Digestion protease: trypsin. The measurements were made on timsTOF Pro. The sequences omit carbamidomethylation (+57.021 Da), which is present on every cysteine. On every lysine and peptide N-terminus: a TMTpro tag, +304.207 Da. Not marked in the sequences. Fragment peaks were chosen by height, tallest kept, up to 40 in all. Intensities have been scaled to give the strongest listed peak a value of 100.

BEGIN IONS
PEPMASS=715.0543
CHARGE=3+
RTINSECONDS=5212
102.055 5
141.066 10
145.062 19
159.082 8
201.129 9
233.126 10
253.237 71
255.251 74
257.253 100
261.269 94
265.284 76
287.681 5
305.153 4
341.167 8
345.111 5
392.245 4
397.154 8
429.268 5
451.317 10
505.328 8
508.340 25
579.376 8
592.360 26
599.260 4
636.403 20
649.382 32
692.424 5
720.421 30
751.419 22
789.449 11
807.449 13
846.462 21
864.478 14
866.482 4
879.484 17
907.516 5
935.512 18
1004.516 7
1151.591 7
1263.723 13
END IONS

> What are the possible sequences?
SLSGASGASELGADGAGK, probability 99%

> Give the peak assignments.
102.055 = imm. E, 392.245 = b1, 451.317 = y1, 505.328 = b2, 508.340 = y2, 579.376 = y3, 592.360 = b3, 636.403 = y4, 649.382 = b4, 692.424 = a5, 720.421 = b5, 751.419 = y5, 789.449 = b6-H2O, 807.449 = b6, 846.462 = b7-H2O, 864.478 = b7, 879.484 = y7, 907.516 = a8, 935.512 = b8, 1004.516 = b9-H2O, 1151.591 = b10

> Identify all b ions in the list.
b1, b2, b3, b4, b5, b6, b7, b8 and b10.

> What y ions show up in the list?
y1, y2, y3, y4, y5 and y7.

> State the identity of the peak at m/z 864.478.
m/z 864.478 represents b7, namely the first 7 residues (SLSGASG), charge 1+.

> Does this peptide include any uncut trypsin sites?
Count: 0.